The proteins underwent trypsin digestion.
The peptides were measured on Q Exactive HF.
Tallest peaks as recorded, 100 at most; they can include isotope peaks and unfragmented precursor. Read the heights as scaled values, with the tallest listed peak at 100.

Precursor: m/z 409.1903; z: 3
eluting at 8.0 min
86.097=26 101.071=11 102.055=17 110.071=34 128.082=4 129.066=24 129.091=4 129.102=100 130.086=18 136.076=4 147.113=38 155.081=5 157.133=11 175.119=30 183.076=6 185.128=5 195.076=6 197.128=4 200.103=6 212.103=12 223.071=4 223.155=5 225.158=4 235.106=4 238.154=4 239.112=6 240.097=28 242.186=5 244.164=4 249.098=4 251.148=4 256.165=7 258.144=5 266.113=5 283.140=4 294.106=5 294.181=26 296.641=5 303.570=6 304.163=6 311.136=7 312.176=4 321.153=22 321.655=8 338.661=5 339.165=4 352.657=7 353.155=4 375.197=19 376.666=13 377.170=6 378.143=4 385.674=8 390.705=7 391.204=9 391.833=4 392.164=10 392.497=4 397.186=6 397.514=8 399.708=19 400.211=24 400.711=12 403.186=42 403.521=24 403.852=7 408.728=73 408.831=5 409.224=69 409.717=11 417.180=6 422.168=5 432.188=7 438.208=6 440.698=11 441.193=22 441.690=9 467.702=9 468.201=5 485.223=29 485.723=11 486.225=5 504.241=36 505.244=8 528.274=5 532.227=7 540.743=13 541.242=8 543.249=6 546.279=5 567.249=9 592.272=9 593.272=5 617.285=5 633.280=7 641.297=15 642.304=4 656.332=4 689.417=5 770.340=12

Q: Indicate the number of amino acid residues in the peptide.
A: Residue count: 10.

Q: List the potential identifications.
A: {"QQAQEHEAER": "99%"}

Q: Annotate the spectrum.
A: 101.07 a1, 102.06 immonium E, 110.07 immonium H, 175.12 y1, 239.11 b2-H2O, 240.10 b2-NH3, 304.16 y2, 311.14 b3-NH3, 321.15 y5(2+), 321.66 y5(2+)+i, 352.66 b6-H2O(2+), 353.16 b6-H2O(2+)+i, 375.20 y3, 376.67 y6-H2O(2+), 377.17 y6-H2O(2+)+i, 385.67 y6(2+), 403.19 parent-H2O(3+), 403.52 parent-H2O(3+)+i, 417.18 b7-H2O(2+), 438.21 b4-H2O, 440.70 y7-H2O(2+), 441.19 y7-NH3(2+), 485.22 y8(2+), 485.72 y8(2+)+i, 486.23 y8(2+)+2i, 504.24 y4, 505.24 y4+i, 540.74 y9-NH3(2+), 541.24 y9-NH3(2+)+i, 567.25 b5-H2O, 641.30 y5, 642.30 y5+i, 770.34 y6

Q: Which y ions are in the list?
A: y1, y2, y3, y4, y5, y6 and y8.

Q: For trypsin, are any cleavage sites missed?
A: It has none.

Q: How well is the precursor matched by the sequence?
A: Using the theoretical m/z of 409.1901, one obtains an error of +0.6 ppm.

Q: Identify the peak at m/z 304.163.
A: The identity of the m/z 304.163 peak is y2: the last 2 residues (ER), charge 1+.